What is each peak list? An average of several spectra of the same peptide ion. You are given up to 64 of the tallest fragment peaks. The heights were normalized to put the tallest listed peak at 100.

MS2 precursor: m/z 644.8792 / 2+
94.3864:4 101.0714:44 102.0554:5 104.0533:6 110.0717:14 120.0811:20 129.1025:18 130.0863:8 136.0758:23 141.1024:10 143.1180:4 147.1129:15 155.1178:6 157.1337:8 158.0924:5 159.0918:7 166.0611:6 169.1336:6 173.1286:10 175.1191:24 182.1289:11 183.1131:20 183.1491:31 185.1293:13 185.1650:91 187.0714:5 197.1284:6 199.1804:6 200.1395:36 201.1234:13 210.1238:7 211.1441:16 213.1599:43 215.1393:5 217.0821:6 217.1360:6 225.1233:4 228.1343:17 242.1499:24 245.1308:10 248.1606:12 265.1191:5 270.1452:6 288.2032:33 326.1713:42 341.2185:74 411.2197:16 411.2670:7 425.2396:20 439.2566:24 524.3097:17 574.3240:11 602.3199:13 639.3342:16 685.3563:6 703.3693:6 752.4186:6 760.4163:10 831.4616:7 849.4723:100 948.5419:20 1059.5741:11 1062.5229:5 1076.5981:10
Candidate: VIQVPIDLYTK
Conf.: 0.99
Monoisotopic mass: 1287.7438 Da
Matched intensity: 71%
Backbone bonds with an ion: 9 of 10
Protein: ABC transporter periplasmic-binding protein YphF (yphF, P77269)
Protein positions: 301-311
Taxon: Escherichia coli
Annotated peaks: 101.0714 (imm(Q)), 129.1025 (y1-H2O), 130.0863 (y1-NH3), 136.0758 (imm(Y)), 147.1129 (y1), 169.1336 (VP-CO internal), 183.1491 (PI-CO internal), 185.1650 (a2), 197.1284 (VP internal), 200.1395 (QV-CO internal), 211.1441 (PI internal), 213.1599 (b2), 228.1343 (QV internal), 242.1499 (IQ internal), 248.1606 (y2), 265.1191 (YT internal), 326.1713 (PID internal), 341.2185 (b3), 411.2197 (y3), 425.2396 (y7^2), 439.2566 (PIDL internal), 524.3097 (y4), 602.3199 (PIDLY internal), 639.3342 (y5), 703.3693 (PIDLYT internal), 752.4186 (y6), 831.4616 (y7-H2O), 849.4723 (y7), 948.5419 (y8), 1059.5741 (y9-NH3), 1076.5981 (y9)

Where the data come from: Species sampled: Escherichia coli. Tandem mass spectra were obtained by HCD.